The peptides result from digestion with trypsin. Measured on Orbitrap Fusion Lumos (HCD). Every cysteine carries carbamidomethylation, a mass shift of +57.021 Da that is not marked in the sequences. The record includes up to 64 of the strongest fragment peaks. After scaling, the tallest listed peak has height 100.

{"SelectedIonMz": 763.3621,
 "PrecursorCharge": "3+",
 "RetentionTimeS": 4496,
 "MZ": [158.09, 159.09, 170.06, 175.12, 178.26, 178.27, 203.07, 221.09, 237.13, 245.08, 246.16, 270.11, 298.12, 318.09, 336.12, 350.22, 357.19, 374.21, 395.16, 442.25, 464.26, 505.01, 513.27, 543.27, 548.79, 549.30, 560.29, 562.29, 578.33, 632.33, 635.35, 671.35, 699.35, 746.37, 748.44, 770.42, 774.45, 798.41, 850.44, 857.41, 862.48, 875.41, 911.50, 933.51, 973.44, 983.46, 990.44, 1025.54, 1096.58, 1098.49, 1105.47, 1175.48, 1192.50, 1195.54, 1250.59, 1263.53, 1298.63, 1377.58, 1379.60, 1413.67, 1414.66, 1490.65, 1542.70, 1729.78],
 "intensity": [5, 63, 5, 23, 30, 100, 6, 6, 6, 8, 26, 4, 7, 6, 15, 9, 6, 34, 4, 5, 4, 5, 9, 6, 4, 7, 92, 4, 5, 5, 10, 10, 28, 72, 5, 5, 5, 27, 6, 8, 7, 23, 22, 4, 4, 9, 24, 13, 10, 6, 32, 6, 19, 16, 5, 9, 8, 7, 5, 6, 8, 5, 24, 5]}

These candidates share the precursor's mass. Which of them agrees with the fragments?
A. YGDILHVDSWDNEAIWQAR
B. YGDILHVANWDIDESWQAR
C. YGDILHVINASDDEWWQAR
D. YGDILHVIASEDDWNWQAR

The answer is YGDILHVINASDDEWWQAR, option C.

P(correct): 99%
Identified fragments:
560.29,y4+
746.37,y5+
159.09,imm W
374.21,y3+
1105.47,y8+
699.35,b6+
798.41,b7+
246.16,y2+
990.44,y7+
1542.70,b14+
175.12,y1+
875.41,y6+
911.50,b8+
1192.50,y9+
336.12,b3+
1025.54,b9+
1096.58,b10+
671.35,a6+
1263.53,y10+
350.22,int(LHV)
513.27,b9++
1298.63,b12+
1414.66,b13+ M+1
857.41,y6-H2O+
245.08,int(DE)
1377.58,y11+
318.09,int(SDD)
1175.48,y9-NH3+
1413.67,b13+
237.13,int(HV)
357.19,y3-NH3+
543.27,y4-NH3+
203.07,int(SD)
221.09,b2+
158.09,y1-NH3+
1490.65,y12+
562.29,b5+
464.26,int(HVIN)
548.79,b10++